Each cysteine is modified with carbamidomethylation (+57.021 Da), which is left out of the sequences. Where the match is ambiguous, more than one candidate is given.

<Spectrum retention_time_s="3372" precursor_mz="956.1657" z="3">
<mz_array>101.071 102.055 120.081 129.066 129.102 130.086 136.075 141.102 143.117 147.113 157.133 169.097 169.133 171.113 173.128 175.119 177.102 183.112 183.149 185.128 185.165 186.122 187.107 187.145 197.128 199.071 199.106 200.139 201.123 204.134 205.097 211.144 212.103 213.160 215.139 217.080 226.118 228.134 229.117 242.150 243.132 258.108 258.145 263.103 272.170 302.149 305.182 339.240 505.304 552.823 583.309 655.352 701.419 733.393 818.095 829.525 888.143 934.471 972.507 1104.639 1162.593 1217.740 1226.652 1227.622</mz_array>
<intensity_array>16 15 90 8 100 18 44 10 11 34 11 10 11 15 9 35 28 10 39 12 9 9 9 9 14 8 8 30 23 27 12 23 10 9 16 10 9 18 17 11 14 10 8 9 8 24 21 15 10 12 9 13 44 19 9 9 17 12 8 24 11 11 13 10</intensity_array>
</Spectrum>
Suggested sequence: GFPIKEDFLEQ(deam)SEQLFGAKPVSLTGK
Confidence in the match: low
Next best: GFPIKEDFLEQSEQ(deam)LFGAKPVSLTGK, low
These differ only in where the modification sits.
Protein's organism: Homo sapiens
Assigned peaks for the first candidate:
101.071  immonium Q
102.055  immonium E
120.081  immonium F
129.102  y1-H2O
130.086  y1-NH3
147.113  y1
177.102  a2
186.122  y2-H2O
187.107  y2-NH3
201.123  y4-NH3++
204.134  y2
205.097  b2
272.170  b5++
302.149  b3
305.182  y3
339.240  internal-PIK
505.304  y5
552.823  y11++
583.309  internal-PIKED
655.352  b6-NH3
701.419  y7
829.525  y8
888.143  y24+++
934.471  b8
1104.639  y11
1162.593  y21++
1217.740  y12
1226.652  y22++

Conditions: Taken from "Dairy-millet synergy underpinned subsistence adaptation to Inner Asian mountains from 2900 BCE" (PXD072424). Sample from Homo sapiens. Proteins were subjected to digestion with trypsin. What were the spectra measured on? Q Exactive HF.